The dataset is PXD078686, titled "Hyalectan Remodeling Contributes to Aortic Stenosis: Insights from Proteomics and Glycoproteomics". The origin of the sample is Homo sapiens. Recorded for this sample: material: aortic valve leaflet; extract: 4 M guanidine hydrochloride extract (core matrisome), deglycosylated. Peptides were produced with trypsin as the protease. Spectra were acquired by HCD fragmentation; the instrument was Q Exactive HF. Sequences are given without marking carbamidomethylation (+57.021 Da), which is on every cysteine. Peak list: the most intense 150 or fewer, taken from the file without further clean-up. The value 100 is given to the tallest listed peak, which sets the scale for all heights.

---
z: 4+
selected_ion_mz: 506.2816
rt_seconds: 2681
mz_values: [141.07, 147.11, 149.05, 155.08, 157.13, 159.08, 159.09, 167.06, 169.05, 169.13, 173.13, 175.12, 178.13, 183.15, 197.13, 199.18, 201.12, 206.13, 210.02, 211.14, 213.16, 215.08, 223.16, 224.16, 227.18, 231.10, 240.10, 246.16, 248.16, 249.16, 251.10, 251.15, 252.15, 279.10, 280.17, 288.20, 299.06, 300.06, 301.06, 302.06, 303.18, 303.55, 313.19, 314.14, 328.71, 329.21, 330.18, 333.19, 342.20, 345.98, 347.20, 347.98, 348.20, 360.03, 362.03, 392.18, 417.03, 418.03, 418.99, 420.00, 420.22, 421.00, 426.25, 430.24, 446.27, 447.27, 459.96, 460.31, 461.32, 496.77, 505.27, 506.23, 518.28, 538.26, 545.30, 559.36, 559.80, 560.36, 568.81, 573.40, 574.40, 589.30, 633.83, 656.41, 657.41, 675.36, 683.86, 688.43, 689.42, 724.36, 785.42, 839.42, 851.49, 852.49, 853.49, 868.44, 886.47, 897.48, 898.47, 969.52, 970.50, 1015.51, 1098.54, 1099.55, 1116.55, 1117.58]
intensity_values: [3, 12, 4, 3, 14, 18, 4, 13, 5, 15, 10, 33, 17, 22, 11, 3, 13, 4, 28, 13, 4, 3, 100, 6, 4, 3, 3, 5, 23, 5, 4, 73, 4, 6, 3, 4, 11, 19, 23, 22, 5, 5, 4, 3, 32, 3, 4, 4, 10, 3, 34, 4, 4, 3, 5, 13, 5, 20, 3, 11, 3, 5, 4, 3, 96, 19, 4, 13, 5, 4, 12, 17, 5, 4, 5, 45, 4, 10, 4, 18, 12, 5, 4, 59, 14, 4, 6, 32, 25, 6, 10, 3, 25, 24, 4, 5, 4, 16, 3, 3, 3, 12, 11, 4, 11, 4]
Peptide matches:
- HIPSKEFPVTETPLVTAR	99%
Molecular formula: C92H148N24O27
Monoisotopic mass: 2021.0946 Da
Precursor mass error: +1.3 ppm
Intensity explained: 50%
Neutral mass: 2021.097 Da
Stretches of unproven order: H1-I2, P3-F7, P8-V9, E11-T12
Labelled peaks: 223.16 a2, 446.27 y4, 251.15 b2, 656.41 y6, 559.36 y5, 347.20 y3, 175.12 y1, 328.71 y6^2+, 183.15 IP-28 internal, 447.27 y4 isotope, 169.13 PV-28 internal, 657.41 y6 isotope, 211.14 IP internal, 201.12 VT internal, 197.13 PV internal, 173.13 VT-28 internal, 560.36 y5 isotope, 224.16 a2 isotope, 683.86 b12^2+, 589.30 PSKEF internal, 518.28 b9^2+, 246.16 y2, 568.81 b10^2+, 886.47 y16^2+, 252.15 b2 isotope, 313.19 PSK internal, 330.18 y3-17, 559.80 b10-18^2+, 348.20 y3 isotope, 213.16 LV internal, 420.22 b7^2+, 231.10 TE internal, 329.21 y6^2+ isotope, 969.52 y9-18
Probably mixed in: GTYDILVTK (2+, m/z 505.28): 147.11 y1, 159.08 b2, 248.16 y2, 460.31 y4, 573.40 y5, 688.43 y6, 851.49 y7